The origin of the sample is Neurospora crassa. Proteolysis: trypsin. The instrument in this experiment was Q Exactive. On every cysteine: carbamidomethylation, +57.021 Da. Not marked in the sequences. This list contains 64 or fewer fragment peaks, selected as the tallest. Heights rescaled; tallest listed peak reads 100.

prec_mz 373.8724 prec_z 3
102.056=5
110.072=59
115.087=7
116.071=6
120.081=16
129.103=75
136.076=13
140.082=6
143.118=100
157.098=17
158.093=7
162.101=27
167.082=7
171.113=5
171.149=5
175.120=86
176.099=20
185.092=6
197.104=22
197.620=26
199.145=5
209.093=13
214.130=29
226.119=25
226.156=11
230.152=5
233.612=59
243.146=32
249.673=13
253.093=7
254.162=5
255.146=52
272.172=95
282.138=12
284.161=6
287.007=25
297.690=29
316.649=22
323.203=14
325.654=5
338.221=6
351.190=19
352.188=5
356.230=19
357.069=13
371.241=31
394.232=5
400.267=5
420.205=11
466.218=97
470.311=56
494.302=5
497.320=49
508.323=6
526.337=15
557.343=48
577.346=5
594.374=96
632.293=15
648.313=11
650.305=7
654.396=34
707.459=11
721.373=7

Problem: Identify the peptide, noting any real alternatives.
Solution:
#1 GRHDPSVVPR, confident, 99%

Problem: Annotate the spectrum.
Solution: [(110.072, "immonium H"), (157.098, "int. PS-CO"), (158.093, "y1-NH3"), (167.082, "int. PS-H2O"), (171.149, "int. VV-CO"), (175.120, "y1"), (176.099, "b3 2+"), (185.092, "int. PS"), (197.104, "b2-NH3"), (199.145, "int. VV"), (214.130, "b2"), (233.612, "b4 2+"), (253.093, "int. HD"), (254.162, "y2-H2O"), (255.146, "y2-NH3"), (272.172, "y2"), (282.138, "b5 2+"), (284.161, "int. PSV"), (316.649, "b6-H2O 2+"), (325.654, "b6 2+"), (351.190, "b3"), (371.241, "y3"), (466.218, "b4"), (470.311, "y4"), (557.343, "y5"), (632.293, "b6-H2O"), (650.305, "b6"), (654.396, "y6")]

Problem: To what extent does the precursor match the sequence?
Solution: Compared with the calculated m/z (373.8721), the error amounts to +0.8 ppm.